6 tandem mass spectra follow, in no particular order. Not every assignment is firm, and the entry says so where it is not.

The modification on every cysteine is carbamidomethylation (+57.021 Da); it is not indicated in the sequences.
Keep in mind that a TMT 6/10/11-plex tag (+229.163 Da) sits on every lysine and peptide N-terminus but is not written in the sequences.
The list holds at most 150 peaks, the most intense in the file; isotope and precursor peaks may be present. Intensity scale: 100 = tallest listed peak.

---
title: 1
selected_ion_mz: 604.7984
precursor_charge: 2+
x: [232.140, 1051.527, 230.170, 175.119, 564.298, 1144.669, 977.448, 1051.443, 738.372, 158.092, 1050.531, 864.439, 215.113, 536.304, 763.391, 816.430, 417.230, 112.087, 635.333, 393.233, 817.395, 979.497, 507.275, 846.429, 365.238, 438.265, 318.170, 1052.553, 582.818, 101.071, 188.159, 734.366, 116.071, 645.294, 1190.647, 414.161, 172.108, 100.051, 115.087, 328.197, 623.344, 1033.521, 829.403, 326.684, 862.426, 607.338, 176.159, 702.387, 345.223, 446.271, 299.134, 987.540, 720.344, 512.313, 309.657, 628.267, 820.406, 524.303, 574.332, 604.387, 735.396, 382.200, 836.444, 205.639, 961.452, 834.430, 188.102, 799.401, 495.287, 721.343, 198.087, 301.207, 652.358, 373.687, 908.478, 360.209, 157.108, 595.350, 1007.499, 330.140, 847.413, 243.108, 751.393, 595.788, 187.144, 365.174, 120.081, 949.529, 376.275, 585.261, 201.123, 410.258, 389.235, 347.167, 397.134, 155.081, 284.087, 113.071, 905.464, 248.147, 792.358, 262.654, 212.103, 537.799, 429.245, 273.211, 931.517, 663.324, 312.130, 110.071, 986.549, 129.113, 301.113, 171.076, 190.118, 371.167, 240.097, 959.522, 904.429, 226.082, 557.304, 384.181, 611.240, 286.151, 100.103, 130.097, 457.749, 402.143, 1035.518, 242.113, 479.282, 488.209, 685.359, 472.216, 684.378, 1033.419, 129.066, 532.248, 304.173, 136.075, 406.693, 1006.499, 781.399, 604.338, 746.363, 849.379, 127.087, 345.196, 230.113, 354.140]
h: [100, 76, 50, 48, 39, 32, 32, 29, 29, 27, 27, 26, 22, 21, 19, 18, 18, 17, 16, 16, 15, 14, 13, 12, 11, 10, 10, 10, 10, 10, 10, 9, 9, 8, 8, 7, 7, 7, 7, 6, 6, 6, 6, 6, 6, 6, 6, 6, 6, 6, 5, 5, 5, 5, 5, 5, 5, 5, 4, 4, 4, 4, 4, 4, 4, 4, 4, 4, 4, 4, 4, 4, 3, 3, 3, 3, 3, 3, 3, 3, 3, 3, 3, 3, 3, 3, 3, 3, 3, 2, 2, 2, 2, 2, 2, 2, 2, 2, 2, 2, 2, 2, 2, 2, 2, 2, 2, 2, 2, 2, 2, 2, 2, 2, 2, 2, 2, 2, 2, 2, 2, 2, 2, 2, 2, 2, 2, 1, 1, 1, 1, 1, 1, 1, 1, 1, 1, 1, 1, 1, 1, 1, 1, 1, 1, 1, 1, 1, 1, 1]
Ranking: not identified

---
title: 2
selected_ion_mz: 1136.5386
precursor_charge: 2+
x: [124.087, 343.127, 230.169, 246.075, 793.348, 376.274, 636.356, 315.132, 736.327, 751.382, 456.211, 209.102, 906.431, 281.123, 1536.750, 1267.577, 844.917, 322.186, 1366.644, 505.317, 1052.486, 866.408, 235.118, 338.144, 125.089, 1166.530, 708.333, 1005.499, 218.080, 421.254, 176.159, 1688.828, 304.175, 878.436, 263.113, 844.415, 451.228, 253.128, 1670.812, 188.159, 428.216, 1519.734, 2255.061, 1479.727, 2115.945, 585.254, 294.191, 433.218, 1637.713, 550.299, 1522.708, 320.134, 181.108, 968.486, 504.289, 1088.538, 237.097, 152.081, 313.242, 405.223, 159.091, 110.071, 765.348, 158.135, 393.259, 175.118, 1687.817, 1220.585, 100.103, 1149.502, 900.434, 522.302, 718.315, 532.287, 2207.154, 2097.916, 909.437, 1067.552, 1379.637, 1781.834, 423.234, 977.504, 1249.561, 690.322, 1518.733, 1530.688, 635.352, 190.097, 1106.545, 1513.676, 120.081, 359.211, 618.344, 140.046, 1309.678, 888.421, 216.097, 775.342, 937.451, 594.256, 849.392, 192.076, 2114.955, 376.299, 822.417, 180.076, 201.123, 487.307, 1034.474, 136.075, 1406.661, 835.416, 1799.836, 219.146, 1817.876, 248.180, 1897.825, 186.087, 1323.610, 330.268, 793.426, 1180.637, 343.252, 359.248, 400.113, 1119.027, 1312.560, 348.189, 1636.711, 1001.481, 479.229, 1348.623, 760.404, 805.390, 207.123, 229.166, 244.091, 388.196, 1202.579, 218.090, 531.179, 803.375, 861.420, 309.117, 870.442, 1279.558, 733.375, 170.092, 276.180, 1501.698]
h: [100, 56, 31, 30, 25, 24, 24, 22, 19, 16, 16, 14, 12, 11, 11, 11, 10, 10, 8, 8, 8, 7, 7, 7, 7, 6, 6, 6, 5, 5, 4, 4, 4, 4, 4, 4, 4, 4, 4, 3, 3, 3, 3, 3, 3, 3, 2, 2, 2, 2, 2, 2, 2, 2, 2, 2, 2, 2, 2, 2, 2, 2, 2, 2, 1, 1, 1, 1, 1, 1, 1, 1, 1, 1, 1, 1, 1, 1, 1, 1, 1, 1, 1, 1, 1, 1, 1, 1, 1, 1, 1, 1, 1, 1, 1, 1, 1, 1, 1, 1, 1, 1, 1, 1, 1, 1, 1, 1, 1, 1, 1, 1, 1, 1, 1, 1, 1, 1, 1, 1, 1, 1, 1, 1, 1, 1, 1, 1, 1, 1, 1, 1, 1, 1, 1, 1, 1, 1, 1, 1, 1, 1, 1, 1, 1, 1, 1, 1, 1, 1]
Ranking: none found

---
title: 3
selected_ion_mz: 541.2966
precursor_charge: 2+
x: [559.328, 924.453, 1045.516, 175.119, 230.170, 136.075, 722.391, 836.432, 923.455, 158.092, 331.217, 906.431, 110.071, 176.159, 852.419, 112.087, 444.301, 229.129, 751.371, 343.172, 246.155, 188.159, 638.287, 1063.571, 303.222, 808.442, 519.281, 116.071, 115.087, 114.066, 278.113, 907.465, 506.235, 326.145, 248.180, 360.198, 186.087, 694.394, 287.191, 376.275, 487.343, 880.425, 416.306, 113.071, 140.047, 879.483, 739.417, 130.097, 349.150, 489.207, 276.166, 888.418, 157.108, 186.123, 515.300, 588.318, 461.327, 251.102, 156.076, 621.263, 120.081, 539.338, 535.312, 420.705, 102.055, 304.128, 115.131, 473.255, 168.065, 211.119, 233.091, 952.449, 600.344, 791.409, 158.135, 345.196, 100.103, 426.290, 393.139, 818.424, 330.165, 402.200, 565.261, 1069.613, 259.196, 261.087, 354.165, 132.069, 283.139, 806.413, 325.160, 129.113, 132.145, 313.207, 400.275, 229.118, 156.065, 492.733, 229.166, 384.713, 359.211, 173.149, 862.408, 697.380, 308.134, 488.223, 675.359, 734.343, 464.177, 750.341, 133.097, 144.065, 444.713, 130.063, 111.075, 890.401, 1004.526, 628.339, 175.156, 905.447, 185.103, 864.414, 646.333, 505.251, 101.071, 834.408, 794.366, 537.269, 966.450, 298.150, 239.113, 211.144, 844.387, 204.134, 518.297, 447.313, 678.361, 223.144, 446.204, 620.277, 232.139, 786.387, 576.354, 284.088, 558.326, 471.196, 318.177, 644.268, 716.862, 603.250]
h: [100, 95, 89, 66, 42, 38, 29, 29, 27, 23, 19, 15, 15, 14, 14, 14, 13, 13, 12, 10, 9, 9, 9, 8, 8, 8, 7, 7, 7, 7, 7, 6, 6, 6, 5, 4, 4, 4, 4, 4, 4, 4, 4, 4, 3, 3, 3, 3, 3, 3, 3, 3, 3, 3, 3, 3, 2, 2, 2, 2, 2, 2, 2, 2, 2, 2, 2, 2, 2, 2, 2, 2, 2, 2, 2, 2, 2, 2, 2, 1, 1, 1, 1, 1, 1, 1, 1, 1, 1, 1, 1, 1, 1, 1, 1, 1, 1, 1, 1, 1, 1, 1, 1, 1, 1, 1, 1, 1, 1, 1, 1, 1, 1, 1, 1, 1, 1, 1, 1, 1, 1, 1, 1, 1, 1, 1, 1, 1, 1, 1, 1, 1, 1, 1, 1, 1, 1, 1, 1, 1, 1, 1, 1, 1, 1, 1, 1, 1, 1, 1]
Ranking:
#1 TLDYNAR: probable, 90%
Modifications: only the fixed ones; Theoretical neutral mass: 1080.5767 Da; Precursor mass error: +1.8 ppm; Share of listed intensity explained: 51%; Order taken from the database: none
Assignments:
y1 175.119
y2 246.155
y3 360.198
y5 638.287
y6 751.371
b1 331.217
b2 444.301
b3 559.328
b4 722.391
b5 836.432
b6 907.465
y1-18 157.108
y1-17 158.092
y2-17 229.129
y3-17 343.172
y4-18 505.251
y4-17 506.235
y5-18 620.277
y5-17 621.263
y6-17 734.343
b2-18 426.290
b5-18 818.424
a1 303.222
a2 416.306
a4 694.394
a5 808.442
internal-NA 186.087
internal-LD 229.118
internal-YN 278.113
internal-YNA 349.150
internal-DYN 393.139
internal-DYNA 464.177
imm. R-17 112.087
imm. R 129.113
imm. Y 136.075
intact tag 230.170

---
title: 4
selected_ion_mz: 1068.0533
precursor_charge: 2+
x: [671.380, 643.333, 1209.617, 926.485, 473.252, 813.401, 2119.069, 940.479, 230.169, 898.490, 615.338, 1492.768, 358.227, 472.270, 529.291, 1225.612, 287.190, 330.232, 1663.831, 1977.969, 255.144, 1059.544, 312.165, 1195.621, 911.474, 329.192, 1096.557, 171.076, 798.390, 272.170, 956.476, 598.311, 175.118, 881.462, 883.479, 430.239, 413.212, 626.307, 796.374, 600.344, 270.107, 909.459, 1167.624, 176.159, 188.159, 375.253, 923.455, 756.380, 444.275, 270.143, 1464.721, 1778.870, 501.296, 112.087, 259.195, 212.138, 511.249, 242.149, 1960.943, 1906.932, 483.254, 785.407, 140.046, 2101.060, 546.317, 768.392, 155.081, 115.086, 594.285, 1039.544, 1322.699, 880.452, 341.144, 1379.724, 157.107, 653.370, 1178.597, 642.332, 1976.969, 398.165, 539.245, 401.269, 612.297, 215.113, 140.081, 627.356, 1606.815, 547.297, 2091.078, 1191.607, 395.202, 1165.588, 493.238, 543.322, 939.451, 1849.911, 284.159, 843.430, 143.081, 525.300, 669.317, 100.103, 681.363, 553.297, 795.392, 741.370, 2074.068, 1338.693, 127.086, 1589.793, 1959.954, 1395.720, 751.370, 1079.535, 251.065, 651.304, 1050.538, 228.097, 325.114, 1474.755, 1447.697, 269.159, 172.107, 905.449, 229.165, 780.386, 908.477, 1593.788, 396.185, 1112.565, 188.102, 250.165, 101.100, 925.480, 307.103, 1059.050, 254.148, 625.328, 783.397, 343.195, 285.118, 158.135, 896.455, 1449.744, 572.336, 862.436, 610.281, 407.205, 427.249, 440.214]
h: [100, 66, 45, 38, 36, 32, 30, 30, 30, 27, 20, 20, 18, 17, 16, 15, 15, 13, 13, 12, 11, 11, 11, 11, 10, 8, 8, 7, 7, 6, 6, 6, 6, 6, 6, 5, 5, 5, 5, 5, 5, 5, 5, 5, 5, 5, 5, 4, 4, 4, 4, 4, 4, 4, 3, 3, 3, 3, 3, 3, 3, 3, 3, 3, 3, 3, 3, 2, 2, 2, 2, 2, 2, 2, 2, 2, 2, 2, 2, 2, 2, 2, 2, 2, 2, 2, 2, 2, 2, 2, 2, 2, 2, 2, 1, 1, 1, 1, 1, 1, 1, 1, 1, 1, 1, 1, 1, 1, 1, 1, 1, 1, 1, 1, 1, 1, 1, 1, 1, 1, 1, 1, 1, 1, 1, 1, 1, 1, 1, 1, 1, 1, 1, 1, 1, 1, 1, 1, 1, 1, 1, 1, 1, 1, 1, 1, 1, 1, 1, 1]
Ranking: not identified

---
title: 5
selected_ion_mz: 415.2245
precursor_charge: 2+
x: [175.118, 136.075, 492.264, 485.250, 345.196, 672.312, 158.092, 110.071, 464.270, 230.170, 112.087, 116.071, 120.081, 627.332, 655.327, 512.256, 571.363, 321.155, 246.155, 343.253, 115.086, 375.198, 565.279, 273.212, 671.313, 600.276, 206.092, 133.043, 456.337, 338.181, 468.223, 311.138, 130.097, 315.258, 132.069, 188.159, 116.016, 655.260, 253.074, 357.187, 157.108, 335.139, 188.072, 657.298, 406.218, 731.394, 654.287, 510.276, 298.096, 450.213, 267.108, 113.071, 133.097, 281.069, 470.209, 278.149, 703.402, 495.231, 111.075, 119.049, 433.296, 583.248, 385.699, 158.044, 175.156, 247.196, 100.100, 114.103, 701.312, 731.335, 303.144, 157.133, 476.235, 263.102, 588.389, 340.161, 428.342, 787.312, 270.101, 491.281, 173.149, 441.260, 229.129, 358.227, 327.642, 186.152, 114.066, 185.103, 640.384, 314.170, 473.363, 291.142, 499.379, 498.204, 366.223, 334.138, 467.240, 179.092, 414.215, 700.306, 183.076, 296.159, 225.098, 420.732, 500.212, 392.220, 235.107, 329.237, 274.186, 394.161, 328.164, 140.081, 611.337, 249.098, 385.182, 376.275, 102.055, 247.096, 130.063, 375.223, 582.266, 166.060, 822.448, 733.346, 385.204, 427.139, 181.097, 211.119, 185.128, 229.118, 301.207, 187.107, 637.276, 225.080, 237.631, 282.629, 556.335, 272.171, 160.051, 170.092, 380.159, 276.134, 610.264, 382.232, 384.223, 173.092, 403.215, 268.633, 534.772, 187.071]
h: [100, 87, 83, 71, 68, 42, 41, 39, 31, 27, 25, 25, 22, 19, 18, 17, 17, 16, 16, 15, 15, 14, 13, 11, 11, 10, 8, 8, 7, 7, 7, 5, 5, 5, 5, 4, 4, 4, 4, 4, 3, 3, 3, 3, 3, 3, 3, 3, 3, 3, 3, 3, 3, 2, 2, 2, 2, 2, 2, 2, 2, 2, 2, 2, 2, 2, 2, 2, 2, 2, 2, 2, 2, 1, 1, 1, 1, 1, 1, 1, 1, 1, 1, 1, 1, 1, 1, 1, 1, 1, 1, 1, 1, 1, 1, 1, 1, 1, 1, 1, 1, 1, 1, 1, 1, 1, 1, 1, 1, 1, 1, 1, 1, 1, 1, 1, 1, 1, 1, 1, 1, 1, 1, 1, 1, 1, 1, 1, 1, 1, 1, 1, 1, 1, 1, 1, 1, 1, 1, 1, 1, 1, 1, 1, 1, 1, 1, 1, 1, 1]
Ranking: unidentified

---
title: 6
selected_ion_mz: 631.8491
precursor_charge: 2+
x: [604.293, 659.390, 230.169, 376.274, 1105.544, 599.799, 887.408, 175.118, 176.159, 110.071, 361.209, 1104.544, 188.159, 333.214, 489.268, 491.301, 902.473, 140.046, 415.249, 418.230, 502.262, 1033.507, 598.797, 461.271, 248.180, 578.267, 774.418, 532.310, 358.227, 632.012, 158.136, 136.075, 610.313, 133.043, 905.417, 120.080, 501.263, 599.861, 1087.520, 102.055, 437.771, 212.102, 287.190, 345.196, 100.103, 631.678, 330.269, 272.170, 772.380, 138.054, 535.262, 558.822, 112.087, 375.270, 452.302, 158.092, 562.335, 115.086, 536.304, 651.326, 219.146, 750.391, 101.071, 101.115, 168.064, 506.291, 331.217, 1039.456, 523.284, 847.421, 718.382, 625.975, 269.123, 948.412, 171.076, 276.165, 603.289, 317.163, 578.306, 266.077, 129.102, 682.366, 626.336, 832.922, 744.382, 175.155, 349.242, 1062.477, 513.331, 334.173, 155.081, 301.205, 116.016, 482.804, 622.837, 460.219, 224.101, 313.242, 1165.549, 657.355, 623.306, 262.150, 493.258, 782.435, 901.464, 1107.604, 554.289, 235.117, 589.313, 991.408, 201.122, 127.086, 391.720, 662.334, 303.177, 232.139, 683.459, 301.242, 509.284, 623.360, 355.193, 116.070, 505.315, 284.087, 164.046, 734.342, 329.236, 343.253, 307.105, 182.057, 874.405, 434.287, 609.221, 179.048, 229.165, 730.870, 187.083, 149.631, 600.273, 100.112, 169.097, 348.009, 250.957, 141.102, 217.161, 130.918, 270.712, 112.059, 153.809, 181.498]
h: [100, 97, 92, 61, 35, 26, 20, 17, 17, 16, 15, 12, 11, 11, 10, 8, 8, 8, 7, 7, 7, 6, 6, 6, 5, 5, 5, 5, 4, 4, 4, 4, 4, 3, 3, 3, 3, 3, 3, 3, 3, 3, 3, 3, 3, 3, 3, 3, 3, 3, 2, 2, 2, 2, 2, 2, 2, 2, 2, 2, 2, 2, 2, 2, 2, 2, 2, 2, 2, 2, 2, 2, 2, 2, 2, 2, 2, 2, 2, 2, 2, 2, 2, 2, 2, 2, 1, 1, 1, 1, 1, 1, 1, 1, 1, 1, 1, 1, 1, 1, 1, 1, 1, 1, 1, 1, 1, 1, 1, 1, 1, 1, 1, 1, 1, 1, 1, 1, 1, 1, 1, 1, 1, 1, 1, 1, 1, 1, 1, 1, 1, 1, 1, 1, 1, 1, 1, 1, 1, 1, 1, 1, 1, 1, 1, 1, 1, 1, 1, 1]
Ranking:
#1 MGADPADK: probable, 90%
Modifications: only the fixed ones; Theoretical neutral mass: 1261.6742 Da; Precursor mass error: +7.5 ppm; Share of listed intensity explained: 54%; Order taken from the database: none
Assignments:
y1 376.274
y2 491.301
y3 562.335
y4 659.390
y5 774.418
y7 902.473
b1 361.209
b2 418.230
b3 489.268
b4 604.293
b6 772.380
b7 887.408
a1 333.214
a3 461.271
prec-18^2 622.837
internal-PA-28 141.102
internal-PA 169.097
intact tag 230.169

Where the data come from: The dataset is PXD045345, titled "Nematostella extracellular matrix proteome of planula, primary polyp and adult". The sample was prepared from Nematostella vectensis. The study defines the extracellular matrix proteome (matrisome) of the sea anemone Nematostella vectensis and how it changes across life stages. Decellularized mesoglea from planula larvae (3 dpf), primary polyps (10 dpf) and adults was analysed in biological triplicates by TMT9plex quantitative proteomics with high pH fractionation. Protease for the digest: trypsin. Measurements were performed with Q Exactive as the instrument.